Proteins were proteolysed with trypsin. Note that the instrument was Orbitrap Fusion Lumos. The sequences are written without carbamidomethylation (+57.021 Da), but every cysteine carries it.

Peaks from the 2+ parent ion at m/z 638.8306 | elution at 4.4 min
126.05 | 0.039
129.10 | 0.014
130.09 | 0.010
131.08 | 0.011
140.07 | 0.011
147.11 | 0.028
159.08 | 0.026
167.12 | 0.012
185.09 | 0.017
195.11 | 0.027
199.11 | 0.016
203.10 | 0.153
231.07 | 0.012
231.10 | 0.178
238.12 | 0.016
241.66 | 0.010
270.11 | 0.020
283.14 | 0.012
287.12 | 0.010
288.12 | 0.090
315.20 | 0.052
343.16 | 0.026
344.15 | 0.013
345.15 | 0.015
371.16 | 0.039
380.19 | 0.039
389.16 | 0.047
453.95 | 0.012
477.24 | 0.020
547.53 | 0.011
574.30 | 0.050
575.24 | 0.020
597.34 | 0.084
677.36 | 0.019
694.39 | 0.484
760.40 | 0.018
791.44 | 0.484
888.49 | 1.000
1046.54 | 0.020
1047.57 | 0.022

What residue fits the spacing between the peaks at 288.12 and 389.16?
With a residue mass of 101.05, threonine (T) matches the gap of 101.04.

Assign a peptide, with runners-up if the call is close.
TEGTPPPPGQPAK
P(correct): 99%

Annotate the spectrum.
129.10,y1-H2O
130.09,y1-NH3
131.08,internal GT-CO
147.11,y1
159.08,internal GT
167.12,internal PP-CO
195.11,internal PP
199.11,internal TP
203.10,a2
231.10,b2
270.11,b3-H2O
283.14,internal PGQ
288.12,b3
315.20,y3
371.16,b4-H2O
380.19,internal PPGQ
389.16,b4
477.24,internal PPPGQ
574.30,internal PPPPGQ
597.34,y6
677.36,y7-NH3
694.39,y7
791.44,y8
888.49,y9
1046.54,y11

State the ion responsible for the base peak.
The peak at m/z 888.49 comes from y9, that is, the last 9 residues (PPPPGQPAK), charge 1+.

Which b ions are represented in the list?
b2, b3 and b4.

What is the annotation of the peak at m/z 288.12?
The peak at m/z 288.12 belongs to b3, i.e. the first 3 residues (TEG), charge 1+.

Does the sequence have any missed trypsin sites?
Count: 0.